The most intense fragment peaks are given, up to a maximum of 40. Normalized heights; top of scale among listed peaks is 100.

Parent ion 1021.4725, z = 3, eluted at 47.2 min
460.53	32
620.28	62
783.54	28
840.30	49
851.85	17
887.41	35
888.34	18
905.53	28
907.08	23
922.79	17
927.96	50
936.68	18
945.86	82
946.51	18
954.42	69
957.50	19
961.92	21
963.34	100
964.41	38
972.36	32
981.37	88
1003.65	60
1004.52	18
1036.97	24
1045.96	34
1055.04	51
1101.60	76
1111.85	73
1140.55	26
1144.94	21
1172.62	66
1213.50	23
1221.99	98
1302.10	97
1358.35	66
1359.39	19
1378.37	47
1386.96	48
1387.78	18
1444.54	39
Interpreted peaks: y(4)+ = 460.53; y(5)+ = 620.28; y(6)+ = 783.54; y(7)+ = 840.30; y(24)+++ = 887.41; b(19)++ = 945.86; y(8)+ = 954.42; b(20)++ or b(10)+ = 981.37; b(21)++ = 1055.04; y(9)+ = 1101.60; b(22)++ = 1111.85; b(23)++ = 1140.55; y(10)+ = 1172.62; b(24)-H2O++ or b(24)-NH3++ = 1213.50; b(24)++ = 1221.99; b(25)++ = 1302.10; b(27)-H2O++ = 1378.37; b(27)++ = 1386.96; b(28)++ = 1444.54
Ranked matches:
1) STGTGFVLFASHEDAADALAFNGYC(cam)LGDR (high)
PTMs: carbamidomethylation on C25; Formula: C134H196N36O45S; Calculated monoisotopic mass: 3061.3876 Da; Explained intensity: 62%; Backbone bonds with an ion: 10 of 28; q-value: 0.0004; Protein's organism: Schizosaccharomyces pombe; Neutral mass: 3061.396 Da; Order taken from the database: S1-G5, F6-L19, L26-G27

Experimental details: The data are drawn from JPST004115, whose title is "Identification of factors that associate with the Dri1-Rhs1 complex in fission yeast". Sampled organism(s): Schizosaccharomyces pombe. The study identifies fission yeast proteins that co-purify with the Dri1-Rhs1 complex, linked to ribosome biogenesis. Affinity purifications of the complex are compared with mock purifications in four replicates each, analysed by LC-MS. The sample: treatment: Dri1-Rhs1 complex pull-down. Protease for the digest: trypsin. The data come from LTQ Orbitrap. Expect fragment mass errors of up to 0.5 m/z.